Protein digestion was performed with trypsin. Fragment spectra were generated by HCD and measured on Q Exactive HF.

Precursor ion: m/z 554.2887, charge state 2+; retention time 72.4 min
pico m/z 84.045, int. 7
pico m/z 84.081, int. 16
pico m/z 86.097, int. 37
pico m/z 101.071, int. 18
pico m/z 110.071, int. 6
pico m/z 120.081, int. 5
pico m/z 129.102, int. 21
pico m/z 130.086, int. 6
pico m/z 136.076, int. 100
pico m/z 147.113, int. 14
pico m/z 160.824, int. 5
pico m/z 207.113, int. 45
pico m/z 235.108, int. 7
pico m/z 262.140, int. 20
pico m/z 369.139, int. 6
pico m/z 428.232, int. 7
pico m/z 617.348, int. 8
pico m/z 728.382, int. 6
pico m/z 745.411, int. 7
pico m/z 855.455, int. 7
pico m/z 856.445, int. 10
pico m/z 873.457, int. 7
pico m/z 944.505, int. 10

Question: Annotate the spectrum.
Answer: 147.113 = y1; 262.140 = y2; 617.348 = y5; 745.411 = y6; 944.505 = y8; 235.108 = b2; 129.102 = y1-H2O; 130.086 = y1-NH3; 728.382 = y6-NH3; 855.455 = y7-H2O; 856.445 = y7-NH3; 428.232 = y7-H2O++; 207.113 = a2; 84.045 = imm. E-H2O; 84.081 = imm. K-NH3; 86.097 = imm. L/I; 101.071 = imm. Q; 136.076 = imm. Y

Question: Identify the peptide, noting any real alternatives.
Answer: YAQQELLDK, 99%

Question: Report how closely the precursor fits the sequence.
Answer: Taking 554.2877 as the calculated m/z, the error equals +1.9 ppm.